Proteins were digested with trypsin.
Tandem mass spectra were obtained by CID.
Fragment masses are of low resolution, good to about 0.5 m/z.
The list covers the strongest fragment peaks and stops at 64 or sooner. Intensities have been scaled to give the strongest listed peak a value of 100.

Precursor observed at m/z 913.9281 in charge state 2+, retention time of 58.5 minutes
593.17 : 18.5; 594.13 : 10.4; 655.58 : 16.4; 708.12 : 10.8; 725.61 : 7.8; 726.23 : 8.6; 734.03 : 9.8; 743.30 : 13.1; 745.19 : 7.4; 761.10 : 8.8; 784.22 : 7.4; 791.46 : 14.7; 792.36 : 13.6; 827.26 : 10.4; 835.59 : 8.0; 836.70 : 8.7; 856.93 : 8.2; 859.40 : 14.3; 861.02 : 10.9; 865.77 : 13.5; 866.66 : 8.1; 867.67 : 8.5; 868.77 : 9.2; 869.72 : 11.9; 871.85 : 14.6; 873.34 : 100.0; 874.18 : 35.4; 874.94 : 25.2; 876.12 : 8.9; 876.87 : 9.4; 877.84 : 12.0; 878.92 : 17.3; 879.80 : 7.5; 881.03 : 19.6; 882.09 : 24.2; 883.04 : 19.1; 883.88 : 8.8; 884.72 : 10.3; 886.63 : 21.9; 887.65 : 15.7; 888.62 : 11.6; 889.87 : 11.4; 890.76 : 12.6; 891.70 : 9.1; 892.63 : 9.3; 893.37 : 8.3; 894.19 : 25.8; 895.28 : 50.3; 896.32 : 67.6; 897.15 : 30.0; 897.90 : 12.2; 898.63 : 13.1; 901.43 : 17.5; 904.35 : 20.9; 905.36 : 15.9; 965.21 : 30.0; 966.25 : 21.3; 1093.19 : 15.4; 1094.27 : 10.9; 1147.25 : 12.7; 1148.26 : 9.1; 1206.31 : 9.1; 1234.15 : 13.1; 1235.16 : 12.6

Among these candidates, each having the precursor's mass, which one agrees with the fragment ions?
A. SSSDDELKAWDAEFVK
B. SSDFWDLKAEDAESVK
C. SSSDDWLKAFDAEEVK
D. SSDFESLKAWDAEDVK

A. b and y ions that find a matching peak: 11 for A, 2 for B, 3 for C and 5 for D.

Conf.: 99%
Peaks accounted for: [(593.17, "y5"), (708.12, "y6"), (894.19, "y7"), (965.21, "y8"), (1093.19, "y9"), (1206.31, "y10"), (725.61, "y12^2+"), (734.03, "b7"), (966.25, "y8 M+1"), (1094.27, "y9 M+1")]